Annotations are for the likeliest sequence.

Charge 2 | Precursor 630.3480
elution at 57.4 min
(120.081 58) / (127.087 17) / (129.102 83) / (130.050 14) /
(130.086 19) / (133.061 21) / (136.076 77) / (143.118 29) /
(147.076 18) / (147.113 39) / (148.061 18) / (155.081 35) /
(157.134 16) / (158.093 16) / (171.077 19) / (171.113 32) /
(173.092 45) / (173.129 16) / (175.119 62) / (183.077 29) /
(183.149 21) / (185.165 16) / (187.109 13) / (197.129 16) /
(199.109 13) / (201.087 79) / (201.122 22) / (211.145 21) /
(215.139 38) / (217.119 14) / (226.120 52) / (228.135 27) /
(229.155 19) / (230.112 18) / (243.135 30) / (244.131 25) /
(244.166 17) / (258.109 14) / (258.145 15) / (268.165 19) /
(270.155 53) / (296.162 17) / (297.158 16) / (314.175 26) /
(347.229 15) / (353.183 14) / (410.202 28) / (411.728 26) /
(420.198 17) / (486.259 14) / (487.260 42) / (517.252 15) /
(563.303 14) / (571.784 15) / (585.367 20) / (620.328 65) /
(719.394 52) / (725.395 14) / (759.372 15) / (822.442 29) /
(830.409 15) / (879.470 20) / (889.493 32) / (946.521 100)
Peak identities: y1-H2O+ at 129.102, y1-NH3+ at 130.086, y1+ at 147.113, a2+ at 173.092, b2-H2O+ at 183.077, b2+ at 201.087, internal-LGG at 228.135, internal-LGS at 258.145, b3-H2O+ at 296.162, b3+ at 314.175, y3+ at 347.229, b4-H2O+ at 353.183, b5-H2O+ at 410.202, y5+ at 563.303, y6+ at 620.328, y9+ at 889.493, y10+ at 946.521
Putative IDs:
1. EALGGVLGSESLK, fairly confident
PTMs: none
Formula: C54H94N14O20
Theoretical neutral mass: 1258.6769 Da
Cleavages seen: 7 of 12
Protein match: CsbD-like domain-containing protein (SEUCBS140593_004717, A0ABP0BR33)
Residues: 93-105
Precursor neutral mass: 1258.681 Da
Order not fixed by the main ion series: E1-A2, G5-L7, S9-E10, S11-L12

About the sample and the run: Organism(s): Sporothrix sp. Digestion protease: trypsin. Acquired on Orbitrap Exploris 480 with HCD.